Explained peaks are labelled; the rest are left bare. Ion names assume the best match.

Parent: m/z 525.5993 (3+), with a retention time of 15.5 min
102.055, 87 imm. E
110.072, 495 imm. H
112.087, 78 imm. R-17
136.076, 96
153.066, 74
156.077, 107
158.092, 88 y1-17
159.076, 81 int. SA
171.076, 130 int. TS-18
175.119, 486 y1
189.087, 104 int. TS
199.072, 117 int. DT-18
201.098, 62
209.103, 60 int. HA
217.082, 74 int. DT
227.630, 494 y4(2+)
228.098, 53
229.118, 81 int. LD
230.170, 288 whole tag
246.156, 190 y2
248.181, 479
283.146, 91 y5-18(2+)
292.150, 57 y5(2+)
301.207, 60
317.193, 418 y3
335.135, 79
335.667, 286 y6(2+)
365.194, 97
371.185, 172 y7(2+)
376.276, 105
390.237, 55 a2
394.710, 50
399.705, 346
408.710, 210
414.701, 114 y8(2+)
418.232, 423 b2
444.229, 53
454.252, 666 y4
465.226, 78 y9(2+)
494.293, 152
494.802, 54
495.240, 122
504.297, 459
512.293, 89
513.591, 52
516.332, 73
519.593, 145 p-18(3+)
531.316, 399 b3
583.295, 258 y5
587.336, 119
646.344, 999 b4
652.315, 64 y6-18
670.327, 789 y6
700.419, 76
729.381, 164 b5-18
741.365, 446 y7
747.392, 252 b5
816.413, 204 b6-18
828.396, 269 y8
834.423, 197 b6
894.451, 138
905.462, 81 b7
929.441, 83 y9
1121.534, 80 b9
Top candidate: [+229.1629]-GMLDTSASEHAAR [very high]
Calculated mass: 1573.7721 Da; Explained intensity: 75%; Cleavages seen: 11 of 12; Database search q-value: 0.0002; Organism: Oceanidesulfovibrio marinus

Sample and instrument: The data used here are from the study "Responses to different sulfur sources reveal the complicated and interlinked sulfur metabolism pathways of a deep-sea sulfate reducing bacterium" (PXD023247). The material is from Oceanidesulfovibrio marinus. A sulfate-reducing bacterium isolated from deep-sea cold seep sediment was grown in sulfate-reducing medium with different added sulfur sources (sulfate, thiosulfate, sulfite, sulfide) or incubated in situ at a cold seep versus the laboratory, and its proteome was compared by TMT-labelled quantitative proteomics. The runs are high-pH reverse-phase fractions of a pooled TMT-labelled peptide mixture. Conditions of this sample: run type: fraction series; strain: CS1; material: cells. Proteolysis was carried out with trypsin. Which instrument and fragmentation? Q Exactive Plus and HCD.